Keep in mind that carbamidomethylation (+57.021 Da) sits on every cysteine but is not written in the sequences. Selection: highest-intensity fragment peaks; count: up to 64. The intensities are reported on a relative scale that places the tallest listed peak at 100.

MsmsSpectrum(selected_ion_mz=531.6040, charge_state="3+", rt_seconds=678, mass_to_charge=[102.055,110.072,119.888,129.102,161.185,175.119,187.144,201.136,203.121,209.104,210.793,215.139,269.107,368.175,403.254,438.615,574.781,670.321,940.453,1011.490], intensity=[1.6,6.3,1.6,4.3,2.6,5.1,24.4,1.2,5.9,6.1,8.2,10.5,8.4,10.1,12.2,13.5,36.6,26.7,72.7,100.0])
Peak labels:
- y1, 175.119
- y8, 940.453
- y9, 1011.490
- y10^2, 574.781
- b2, 215.139
- a2, 187.144
- int(HA), 209.104
- int(MH), 269.107
- int(VMH), 368.175
- immonium E, 102.055
- immonium H, 110.072
Suggested sequence: TIVMHANEASHVQR
How sure: 0.90
Formula: C66H109N23O21S | Monoisotopic mass: 1591.7889 Da | Error: +0.8 ppm | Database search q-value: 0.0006 | Source protein: Eukaryotic translation initiation factor 3 subunit C (CHLRE_04g217550v5, A0A2K3DTD5) | Organism: Chlamydomonas reinhardtii | Residues whose order the peaks leave open: T1-I2, V3-M4, N7-Q13

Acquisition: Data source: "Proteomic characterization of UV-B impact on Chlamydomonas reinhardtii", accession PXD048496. The sample was obtained from Chlamydomonas reinhardtii. Recorded for this sample: material: cells, membrane-enriched pellet; treatment: control (UV-B blocked); time: 16 h; medium: High Salt Medium. Digestion of the proteins employed trypsin. Mass spectrometer: Q Exactive HF.